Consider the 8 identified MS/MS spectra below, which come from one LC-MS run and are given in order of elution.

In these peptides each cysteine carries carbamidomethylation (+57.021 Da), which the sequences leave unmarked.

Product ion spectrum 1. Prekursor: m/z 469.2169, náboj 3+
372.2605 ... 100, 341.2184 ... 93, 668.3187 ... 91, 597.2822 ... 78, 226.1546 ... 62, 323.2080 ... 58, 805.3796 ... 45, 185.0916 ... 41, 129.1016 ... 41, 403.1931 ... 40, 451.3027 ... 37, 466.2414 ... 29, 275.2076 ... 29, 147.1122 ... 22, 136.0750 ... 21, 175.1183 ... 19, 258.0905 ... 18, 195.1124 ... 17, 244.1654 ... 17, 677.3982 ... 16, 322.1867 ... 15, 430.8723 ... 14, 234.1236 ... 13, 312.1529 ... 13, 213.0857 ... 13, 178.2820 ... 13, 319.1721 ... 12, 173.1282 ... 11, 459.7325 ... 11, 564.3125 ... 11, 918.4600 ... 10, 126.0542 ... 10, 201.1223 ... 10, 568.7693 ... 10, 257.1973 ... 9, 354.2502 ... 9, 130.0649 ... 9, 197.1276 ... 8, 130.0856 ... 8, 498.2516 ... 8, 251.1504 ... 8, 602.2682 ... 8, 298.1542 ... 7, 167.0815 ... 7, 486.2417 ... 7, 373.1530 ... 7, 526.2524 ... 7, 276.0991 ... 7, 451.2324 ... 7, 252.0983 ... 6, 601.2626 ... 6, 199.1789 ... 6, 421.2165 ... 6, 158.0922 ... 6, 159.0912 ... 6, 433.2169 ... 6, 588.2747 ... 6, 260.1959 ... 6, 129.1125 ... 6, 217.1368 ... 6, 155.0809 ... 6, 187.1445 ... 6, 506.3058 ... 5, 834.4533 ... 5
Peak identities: 668.3187 y6, 597.2822 y5, 805.3796 y7, 185.0916 a2, 403.1931 y7 2+, 466.2414 y4, 175.1183 y1, 258.0905 int. GSM-H2O, 322.1867 int. LHA, 430.8723 y12 3+, 213.0857 b2, 319.1721 y3, 459.7325 y8 2+, 918.4600 y8, 568.7693 y10 2+, 373.1530 int. PGSM, 276.0991 int. GSM, 252.0983 b3-H2O, 601.2626 b6, 158.0922 y1-NH3, 588.2747 y11-H2O 2+, 129.1125 Imm-R
Plausible peptides:
* DPGSMLHAMFSGR [0.99]
Modified residues: none
Precursor error: +0.7 ppm
Backbone bonds with an ion: 10 of 12
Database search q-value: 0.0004

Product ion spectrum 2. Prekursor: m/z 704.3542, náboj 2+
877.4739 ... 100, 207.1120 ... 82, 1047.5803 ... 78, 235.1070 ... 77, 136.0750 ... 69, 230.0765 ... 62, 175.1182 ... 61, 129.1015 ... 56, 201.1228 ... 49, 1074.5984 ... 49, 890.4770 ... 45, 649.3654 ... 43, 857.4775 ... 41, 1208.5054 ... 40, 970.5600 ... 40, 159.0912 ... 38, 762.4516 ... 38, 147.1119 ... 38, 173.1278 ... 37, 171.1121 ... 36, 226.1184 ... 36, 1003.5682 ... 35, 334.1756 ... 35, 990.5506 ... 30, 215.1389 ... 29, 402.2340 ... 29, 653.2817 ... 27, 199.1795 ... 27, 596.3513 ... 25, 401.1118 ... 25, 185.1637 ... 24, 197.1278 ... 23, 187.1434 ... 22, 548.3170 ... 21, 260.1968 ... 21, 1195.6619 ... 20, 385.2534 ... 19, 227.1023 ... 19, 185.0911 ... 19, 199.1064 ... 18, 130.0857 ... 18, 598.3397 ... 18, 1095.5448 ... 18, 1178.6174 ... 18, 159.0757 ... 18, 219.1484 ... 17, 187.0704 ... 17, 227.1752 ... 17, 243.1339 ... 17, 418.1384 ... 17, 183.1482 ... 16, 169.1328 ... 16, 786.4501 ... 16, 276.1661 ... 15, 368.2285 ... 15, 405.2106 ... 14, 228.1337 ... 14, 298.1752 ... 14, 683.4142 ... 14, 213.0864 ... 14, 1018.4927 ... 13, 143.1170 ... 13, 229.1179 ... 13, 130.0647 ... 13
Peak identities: 877.4739 y7, 1047.5803 y9, 136.0750 Imm-Y, 230.0765 b2, 175.1182 y1, 649.3654 y5, 762.4516 y6, 990.5506 y8, 401.1118 b4-NH3, 548.3170 y4, 385.2534 y3, 1178.6174 y10, 418.1384 b4, 368.2285 y3-NH3
Plausible peptides:
* DNMGIDITYPIR [0.99]
Modified residues: none
Precursor error: +5.3 ppm
Backbone bonds with an ion: 9 of 11
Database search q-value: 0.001

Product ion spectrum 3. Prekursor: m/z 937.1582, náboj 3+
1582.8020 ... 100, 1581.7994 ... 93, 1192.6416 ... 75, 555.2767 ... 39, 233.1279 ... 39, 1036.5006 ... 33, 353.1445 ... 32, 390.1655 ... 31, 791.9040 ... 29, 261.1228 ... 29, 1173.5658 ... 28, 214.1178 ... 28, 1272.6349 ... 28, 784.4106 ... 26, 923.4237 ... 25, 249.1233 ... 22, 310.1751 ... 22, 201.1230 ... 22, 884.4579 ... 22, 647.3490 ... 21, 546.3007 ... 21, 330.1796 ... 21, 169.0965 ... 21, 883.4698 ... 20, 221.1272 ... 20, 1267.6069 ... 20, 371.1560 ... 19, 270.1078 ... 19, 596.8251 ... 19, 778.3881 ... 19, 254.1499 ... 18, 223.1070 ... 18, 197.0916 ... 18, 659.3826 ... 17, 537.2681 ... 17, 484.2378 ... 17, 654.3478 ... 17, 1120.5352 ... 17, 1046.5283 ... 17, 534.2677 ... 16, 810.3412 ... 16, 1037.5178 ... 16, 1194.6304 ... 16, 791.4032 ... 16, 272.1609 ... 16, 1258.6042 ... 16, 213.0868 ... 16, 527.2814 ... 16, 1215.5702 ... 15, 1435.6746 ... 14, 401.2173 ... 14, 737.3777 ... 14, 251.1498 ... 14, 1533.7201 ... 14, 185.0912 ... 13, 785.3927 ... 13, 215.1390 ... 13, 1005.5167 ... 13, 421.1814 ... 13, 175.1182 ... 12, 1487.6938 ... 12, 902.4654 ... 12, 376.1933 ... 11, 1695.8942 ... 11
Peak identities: 1582.8020 y13 iso1, 1581.7994 y13, 1192.6416 y10, 555.2767 int. PDGTLA, 390.1655 int. PYE, 791.9040 y13 2+ iso1, 214.1178 b2, 310.1751 y2, 647.3490 int. PGEHLI, 546.3007 y4, 371.1560 int. PDGT, 270.1078 int. PDG, 596.8251 y10 2+, 254.1499 int. GTL-H2O, 197.0916 b2-NH3, 659.3826 y5, 484.2378 int. PDGTL, 534.2677 int. PGEHL, 791.4032 y13 2+, 272.1609 int. GTL, 421.1814 int. PGEH
Plausible peptides:
* VNPDGTLAVTFIPYEPGEHLIHVYK [0.90]
Modified residues: none
Precursor error: +1.5 ppm
Backbone bonds with an ion: 6 of 24
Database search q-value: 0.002

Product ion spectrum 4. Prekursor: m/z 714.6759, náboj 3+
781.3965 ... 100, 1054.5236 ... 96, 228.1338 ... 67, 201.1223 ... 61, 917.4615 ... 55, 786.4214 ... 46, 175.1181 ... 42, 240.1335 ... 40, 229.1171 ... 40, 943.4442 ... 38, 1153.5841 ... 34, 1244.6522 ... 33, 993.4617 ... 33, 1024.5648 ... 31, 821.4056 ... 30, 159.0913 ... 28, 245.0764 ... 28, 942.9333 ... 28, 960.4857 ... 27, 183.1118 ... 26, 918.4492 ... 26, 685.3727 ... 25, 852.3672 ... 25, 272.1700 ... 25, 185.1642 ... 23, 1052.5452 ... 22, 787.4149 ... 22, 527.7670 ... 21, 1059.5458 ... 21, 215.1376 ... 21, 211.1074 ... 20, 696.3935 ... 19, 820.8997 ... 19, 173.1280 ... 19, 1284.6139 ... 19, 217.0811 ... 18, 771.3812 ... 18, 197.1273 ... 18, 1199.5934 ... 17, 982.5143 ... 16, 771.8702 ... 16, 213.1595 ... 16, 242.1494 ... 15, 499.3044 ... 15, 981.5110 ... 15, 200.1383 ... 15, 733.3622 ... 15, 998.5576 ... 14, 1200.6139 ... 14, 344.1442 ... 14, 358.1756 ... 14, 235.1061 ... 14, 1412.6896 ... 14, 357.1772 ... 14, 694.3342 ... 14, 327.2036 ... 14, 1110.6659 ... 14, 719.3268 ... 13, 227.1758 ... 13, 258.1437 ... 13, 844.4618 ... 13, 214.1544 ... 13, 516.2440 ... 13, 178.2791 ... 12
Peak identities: 1054.5236 y8, 917.4615 y7, 786.4214 y6, 175.1181 y1, 240.1335 b3-H2O, 1153.5841 y9, 821.4056 y13 2+ iso1, 159.0913 Imm-W, 942.9333 y15 2+, 685.3727 y5, 272.1700 y2, 527.7670 y8 2+, 820.8997 y13 2+, 1284.6139 y10, 499.3044 y4, 344.1442 int. DEV, 1412.6896 y11, 357.1772 int. VEQ, 258.1437 b3
Plausible peptides:
* GSIDEVEQMVHMTWVQPR [0.99]
Modified residues: none
Precursor error: +1.2 ppm
Backbone bonds with an ion: 12 of 17
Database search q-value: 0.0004

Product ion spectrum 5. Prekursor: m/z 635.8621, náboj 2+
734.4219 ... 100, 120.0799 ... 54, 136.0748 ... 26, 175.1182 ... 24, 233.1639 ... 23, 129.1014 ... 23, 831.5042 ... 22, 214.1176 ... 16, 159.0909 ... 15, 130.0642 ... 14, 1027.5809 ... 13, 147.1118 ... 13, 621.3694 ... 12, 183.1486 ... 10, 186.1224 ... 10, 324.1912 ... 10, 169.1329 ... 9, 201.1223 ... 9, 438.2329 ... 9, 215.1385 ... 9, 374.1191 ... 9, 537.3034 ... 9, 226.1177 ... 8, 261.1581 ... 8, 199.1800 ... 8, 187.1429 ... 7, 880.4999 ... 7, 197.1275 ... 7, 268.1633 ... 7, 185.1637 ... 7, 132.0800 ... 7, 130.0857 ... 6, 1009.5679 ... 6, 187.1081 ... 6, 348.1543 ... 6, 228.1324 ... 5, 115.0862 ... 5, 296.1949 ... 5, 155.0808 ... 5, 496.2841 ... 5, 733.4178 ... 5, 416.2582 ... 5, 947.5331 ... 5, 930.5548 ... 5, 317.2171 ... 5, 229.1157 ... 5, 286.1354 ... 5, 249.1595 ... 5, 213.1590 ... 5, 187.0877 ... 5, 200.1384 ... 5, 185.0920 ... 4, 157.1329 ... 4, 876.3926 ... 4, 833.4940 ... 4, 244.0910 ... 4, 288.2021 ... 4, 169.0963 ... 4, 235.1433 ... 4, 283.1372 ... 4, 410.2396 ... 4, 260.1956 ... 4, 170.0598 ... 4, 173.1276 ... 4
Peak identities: 734.4219 y6, 136.0748 Imm-Y, 175.1182 y1, 324.1912 b3, 438.2329 b4, 537.3034 b5, 197.1275 a2, 348.1543 int. PSY, 296.1949 a3, 947.5331 y8, 833.4940 y7, 410.2396 a4
Plausible peptides:
* [Gln->pyro-Glu]-QLVNVPSYIVR [0.90]
Modified residues: cyclisation to pyroglutamate on the N-terminus
Precursor error: +1.2 ppm
Backbone bonds with an ion: 4 of 10
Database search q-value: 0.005

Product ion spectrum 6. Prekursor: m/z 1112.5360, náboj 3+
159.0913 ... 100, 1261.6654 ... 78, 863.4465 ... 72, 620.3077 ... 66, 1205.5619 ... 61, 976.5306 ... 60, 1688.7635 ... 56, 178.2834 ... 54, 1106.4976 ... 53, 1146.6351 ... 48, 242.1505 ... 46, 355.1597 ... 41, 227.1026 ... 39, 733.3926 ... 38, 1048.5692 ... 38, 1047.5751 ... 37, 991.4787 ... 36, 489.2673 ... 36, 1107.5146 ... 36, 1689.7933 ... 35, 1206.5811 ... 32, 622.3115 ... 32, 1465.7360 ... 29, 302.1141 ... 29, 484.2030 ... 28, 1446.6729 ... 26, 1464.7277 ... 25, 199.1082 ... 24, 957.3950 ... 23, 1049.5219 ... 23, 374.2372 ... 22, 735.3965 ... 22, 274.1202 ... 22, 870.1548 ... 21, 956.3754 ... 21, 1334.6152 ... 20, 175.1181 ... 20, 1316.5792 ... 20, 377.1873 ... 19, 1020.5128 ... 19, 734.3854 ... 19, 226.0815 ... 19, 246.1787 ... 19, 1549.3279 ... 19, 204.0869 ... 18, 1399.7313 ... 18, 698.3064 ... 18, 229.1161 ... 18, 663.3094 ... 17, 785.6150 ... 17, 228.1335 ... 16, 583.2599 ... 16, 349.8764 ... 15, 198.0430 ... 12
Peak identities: 159.0913 Imm-W, 1261.6654 b11, 863.4465 b7, 620.3077 y5, 1205.5619 y10, 976.5306 b8, 1688.7635 y14, 1106.4976 y9, 1146.6351 b10, 242.1505 b2, 355.1597 int. PEQ, 227.1026 int. EP, 733.3926 y6, 1048.5692 b9 iso1, 1047.5751 b9, 991.4787 y8, 489.2673 y4, 302.1141 int. DW, 484.2030 int. EPEQ, 199.1082 int. EP-CO, 374.2372 y3, 735.3965 b6, 274.1202 int. DW-CO, 1334.6152 y11, 1316.5792 y11-H2O, 246.1787 y2, 229.1161 int. EV, 228.1335 int. QV
Plausible peptides:
* IQLWGHQIAVDWAEPEQEVDEEIMDQVK [0.99]
Modified residues: none
Precursor error: +1.4 ppm
Backbone bonds with an ion: 17 of 27
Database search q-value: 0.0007

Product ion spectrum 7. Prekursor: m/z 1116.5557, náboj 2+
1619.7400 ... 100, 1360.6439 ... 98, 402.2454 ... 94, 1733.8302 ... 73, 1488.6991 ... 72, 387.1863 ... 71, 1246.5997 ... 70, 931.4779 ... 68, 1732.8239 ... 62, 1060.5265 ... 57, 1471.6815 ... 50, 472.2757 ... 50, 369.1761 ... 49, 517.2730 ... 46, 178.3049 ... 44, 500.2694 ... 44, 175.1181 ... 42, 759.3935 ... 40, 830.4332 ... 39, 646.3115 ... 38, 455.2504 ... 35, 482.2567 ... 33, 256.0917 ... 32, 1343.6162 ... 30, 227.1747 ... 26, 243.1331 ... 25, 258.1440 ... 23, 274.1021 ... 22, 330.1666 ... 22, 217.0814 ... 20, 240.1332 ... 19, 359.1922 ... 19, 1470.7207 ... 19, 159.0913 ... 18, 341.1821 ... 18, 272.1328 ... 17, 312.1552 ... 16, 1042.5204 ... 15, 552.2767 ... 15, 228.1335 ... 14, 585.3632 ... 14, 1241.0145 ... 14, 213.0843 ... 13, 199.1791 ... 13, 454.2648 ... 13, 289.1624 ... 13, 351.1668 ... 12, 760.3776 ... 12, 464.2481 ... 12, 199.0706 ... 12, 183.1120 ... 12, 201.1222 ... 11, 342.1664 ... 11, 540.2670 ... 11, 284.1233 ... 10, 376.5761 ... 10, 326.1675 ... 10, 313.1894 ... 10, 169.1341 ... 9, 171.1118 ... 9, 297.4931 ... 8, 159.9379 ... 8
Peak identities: 1619.7400 y13, 1360.6439 y11, 402.2454 y3, 1733.8302 y14 iso1, 1488.6991 y12, 387.1863 b4, 1246.5997 y10, 931.4779 y8, 1732.8239 y14, 1060.5265 y9, 1471.6815 y12-NH3, 472.2757 a5, 369.1761 b4-H2O, 517.2730 y4, 500.2694 b5, 175.1181 y1, 759.3935 y6, 830.4332 y7, 646.3115 y5, 482.2567 b5-H2O, 256.0917 int. GSE-H2O, 1343.6162 y11-NH3, 227.1747 int. IL, 243.1331 int. EI, 258.1440 b3, 274.1021 int. GSE, 330.1666 int. SEI, 217.0814 int. SE, 240.1332 b3-H2O, 359.1922 a4, 159.0913 Imm-W, 272.1328 y2-NH3, 312.1552 int. SEI-H2O, 1042.5204 y9-H2O, 228.1335 int. LN, 199.1791 int. IL-CO, 289.1624 y2, 199.0706 int. SE-H2O, 171.1118 b2
Plausible peptides:
* LGSEILMQNWETALEDLNR [0.99]
Modified residues: none
Precursor error: +3.4 ppm
Backbone bonds with an ion: 17 of 18
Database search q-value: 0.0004

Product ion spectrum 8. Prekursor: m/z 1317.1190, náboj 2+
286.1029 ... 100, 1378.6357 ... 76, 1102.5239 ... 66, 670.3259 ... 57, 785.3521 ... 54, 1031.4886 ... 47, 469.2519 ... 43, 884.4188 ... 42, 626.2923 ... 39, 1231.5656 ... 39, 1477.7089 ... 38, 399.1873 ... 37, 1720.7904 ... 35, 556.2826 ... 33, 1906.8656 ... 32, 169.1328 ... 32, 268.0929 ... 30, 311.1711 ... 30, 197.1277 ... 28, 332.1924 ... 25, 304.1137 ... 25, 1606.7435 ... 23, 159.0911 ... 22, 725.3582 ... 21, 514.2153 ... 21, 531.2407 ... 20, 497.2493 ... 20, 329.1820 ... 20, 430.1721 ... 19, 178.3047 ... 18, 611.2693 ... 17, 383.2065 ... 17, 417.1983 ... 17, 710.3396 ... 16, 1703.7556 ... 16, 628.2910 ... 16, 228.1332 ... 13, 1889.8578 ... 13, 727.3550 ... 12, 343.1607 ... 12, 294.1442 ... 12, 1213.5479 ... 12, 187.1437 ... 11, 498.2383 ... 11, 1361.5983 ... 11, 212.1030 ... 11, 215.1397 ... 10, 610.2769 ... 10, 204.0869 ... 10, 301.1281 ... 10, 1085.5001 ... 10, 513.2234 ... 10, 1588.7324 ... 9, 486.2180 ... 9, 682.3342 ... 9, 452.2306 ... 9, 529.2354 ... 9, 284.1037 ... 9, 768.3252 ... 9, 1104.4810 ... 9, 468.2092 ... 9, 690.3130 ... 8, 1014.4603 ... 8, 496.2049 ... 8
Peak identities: 286.1029 b3-H2O, 1378.6357 y12, 1102.5239 y10, 670.3259 y6, 785.3521 y7, 1031.4886 y9, 469.2519 y4, 884.4188 y8, 1231.5656 y11, 1477.7089 y13, 1720.7904 y15, 556.2826 y5, 1906.8656 y16, 311.1711 int. VNP, 332.1924 y3, 304.1137 b3, 1606.7435 y14, 159.0911 Imm-W, 430.1721 int. WNE, 710.3396 b7-NH3, 1703.7556 y15-NH3, 1889.8578 y16-NH3, 727.3550 b7, 343.1607 int. NEV, 1213.5479 y11-H2O, 1361.5983 y12-NH3, 212.1030 int. NP, 301.1281 int. WN, 1085.5001 y10-NH3, 1588.7324 y14-H2O, 529.2354 int. WNEV, 768.3252 y7-NH3, 1014.4603 y9-NH3
Plausible peptides:
* DSTVNPIWNEVFEAFVDNSHGQK [0.99]
Modified residues: none
Precursor error: +1.5 ppm
Backbone bonds with an ion: 15 of 22
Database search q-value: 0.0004

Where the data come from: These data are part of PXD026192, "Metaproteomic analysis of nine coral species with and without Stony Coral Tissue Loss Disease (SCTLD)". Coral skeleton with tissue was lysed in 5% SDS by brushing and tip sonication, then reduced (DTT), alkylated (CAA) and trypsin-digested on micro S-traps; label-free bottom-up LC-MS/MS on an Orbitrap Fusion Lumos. Sample conditions: organism: Dichocoenia stokesii; material: coral nubbin (tissue with skeleton). Cleaved with trypsin. Spectra were acquired on Orbitrap Fusion Lumos.